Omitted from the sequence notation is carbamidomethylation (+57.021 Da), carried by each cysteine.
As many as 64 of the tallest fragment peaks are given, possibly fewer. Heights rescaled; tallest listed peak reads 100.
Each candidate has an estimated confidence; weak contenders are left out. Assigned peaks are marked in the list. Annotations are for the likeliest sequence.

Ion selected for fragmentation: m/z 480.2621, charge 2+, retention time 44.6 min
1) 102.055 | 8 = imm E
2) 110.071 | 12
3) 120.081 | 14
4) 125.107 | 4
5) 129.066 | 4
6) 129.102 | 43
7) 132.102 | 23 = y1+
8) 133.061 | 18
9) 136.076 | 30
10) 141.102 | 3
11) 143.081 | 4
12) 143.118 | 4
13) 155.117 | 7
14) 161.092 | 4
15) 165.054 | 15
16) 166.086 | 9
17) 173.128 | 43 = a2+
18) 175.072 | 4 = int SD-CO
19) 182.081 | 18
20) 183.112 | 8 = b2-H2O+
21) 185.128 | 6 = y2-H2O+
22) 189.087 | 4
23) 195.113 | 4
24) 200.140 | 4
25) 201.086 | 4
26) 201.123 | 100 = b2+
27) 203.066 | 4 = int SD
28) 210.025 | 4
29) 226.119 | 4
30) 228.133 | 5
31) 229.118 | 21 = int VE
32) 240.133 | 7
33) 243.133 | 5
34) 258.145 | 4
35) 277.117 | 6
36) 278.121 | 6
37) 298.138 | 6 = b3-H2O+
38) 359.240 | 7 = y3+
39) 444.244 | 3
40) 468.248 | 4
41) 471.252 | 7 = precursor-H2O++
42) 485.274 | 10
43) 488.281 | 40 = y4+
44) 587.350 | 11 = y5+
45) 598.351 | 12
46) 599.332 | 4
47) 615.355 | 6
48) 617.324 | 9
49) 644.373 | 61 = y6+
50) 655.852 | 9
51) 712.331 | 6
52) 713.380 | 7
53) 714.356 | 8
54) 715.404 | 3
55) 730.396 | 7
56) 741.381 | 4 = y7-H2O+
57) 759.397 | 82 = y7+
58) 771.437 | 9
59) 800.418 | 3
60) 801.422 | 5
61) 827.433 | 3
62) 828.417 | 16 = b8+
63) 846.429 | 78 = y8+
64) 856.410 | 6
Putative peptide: LSDGVERAL (confident)
PTMs: none
Molecular formula: C40H70N12O15
Explained intensity: 59%
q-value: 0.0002
Stretches of unproven order: R7-A8

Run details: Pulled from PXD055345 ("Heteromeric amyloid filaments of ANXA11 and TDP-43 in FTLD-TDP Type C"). Sampled organism(s): Homo sapiens. Experimental condition: material: prefrontal cortex, sarkosyl-insoluble filament extract; clinical group: FTLD-TDP type C; extract: sarkosyl-insoluble, chymotrypsin digest; fraction: 1. Proteins were proteolysed with chymotrypsin. Spectra from Q Exactive Plus, fragmentation method HCD.